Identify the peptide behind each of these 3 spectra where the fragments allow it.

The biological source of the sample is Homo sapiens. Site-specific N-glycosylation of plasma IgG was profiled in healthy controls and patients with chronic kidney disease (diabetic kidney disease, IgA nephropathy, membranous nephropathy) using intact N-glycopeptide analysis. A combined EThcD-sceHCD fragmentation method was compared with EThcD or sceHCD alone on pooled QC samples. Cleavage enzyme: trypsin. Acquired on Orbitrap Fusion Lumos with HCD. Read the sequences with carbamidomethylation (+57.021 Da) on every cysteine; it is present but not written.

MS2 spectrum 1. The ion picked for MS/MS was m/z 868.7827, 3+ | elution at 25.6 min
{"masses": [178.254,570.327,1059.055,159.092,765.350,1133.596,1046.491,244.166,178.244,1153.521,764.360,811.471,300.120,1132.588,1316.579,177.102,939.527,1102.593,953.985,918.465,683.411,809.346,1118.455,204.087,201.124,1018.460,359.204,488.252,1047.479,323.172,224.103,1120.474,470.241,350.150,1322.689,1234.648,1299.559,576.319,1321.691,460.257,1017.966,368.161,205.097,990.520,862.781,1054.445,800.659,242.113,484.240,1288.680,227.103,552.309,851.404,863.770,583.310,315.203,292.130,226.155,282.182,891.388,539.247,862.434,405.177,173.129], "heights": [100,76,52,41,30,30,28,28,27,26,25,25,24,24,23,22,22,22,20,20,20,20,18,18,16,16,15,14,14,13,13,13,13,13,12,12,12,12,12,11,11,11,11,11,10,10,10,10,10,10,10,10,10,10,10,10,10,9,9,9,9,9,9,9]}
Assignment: GPSVFPLAPCSR[Methyl]STSGGTAALGCLVK
Estimated confidence: doubtful
Other contenders: none in contention
Neutral mass: 2603.326 Da
Ion assignments: 224.103 -> b3-H2O, 242.113 -> b3, 282.182 -> internal PLA, 323.172 -> b4-H2O, 359.204 -> internal R[Methyl]ST, 460.257 -> a5, 470.241 -> b5-H2O, 488.252 -> b5, 576.319 -> y5, 862.781 -> p-H2O^3, 918.465 -> y18^2, 953.985 -> y19^2, 1059.055 -> y21^2, 1132.588 -> y22^2, 1133.596 -> y12, 1234.648 -> y13, 1321.691 -> y14, 1322.689 -> y14+i

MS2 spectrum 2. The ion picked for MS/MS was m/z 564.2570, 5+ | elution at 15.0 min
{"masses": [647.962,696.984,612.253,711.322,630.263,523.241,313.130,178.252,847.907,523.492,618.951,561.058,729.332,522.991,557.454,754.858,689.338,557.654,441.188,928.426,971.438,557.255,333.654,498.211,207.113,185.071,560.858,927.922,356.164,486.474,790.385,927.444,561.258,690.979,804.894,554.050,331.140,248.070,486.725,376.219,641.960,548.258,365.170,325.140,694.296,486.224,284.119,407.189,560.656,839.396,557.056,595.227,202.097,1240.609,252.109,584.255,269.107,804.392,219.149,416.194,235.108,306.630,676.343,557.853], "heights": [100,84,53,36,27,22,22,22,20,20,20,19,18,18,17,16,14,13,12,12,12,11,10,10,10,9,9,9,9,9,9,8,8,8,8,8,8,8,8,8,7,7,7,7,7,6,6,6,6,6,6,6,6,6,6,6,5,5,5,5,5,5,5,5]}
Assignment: W[Oxidation]QQGNVFSCSVMHEALHNHYTQK
Estimated confidence: tentative
Other contenders: QW[Oxidation]QGNVFSCSVMHEALHNHYTQK (doubtful)
Neutral mass: 2816.249 Da
Ion assignments for the leading candidate: 207.113 -> internal FS-CO, 235.108 -> internal FS, 248.070 -> internal SC, 252.109 -> internal HN, 269.107 -> internal MH, 313.130 -> b2-H2O, 331.140 -> b2, 376.219 -> y3, 441.188 -> b3-H2O, 498.211 -> b4-H2O, 560.656 -> p-H2O^5, 560.858 -> p-NH3^5, 561.058 -> p-NH3^5+i, 561.258 -> p-NH3^5+2i, 612.253 -> b5-H2O, 618.951 -> y15^3, 630.263 -> b5, 647.962 -> y16^3, 676.343 -> y5, 689.338 -> y11^2, 696.984 -> y17^3, 711.322 -> b6-H2O, 729.332 -> b6, 754.858 -> y12^2, 790.385 -> y6, 804.392 -> y13^2, 804.894 -> y13^2+i, 839.396 -> y14-NH3^2, 847.907 -> y14^2, 927.444 -> y7, 927.922 -> y15^2, 928.426 -> y15^2+i, 971.438 -> y16^2, 1240.609 -> y10

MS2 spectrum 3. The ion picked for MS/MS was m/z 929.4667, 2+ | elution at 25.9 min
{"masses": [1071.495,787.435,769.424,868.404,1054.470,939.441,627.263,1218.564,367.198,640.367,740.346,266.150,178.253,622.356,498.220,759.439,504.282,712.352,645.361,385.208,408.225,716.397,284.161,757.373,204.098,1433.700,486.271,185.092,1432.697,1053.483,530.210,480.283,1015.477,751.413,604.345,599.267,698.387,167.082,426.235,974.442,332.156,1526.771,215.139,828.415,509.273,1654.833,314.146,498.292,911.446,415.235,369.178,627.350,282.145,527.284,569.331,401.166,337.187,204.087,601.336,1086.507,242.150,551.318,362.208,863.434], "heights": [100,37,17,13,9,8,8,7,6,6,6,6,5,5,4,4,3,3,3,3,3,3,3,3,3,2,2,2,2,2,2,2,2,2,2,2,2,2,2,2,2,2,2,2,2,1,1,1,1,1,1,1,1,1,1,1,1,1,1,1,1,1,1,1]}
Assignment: AAPSVTLFPPSSEELQAN
Estimated confidence: fairly confident
Other contenders: none in contention
Modified residues: none | Neutral mass: 1856.919 Da
Ion assignments: 167.082 -> internal PS-H2O, 185.092 -> internal PS, 204.098 -> y2, 215.139 -> internal TL, 242.150 -> internal LQ, 266.150 -> internal PSV-H2O, 282.145 -> internal PPS, 284.161 -> internal PSV, 314.146 -> y3-H2O, 332.156 -> y3, 362.208 -> internal TLF, 369.178 -> internal PPSS, 385.208 -> internal PSVT, 401.166 -> internal PSSE, 408.225 -> b5-H2O, 426.235 -> b5, 498.220 -> internal PPSSE, 498.292 -> internal PSVTL, 509.273 -> b6-H2O, 527.284 -> b6, 530.210 -> internal PSSEE, 622.356 -> b7-H2O, 627.263 -> internal PPSSEE, 640.367 -> b7, 645.361 -> internal PSVTLF, 759.439 -> a8, 769.424 -> b8-H2O, 787.435 -> b8, 974.442 -> y9, 1053.483 -> y10-H2O, 1054.470 -> y10-NH3, 1071.495 -> y10, 1218.564 -> y11, 1432.697 -> y13, 1433.700 -> y13+i, 1526.771 -> b15, 1654.833 -> b16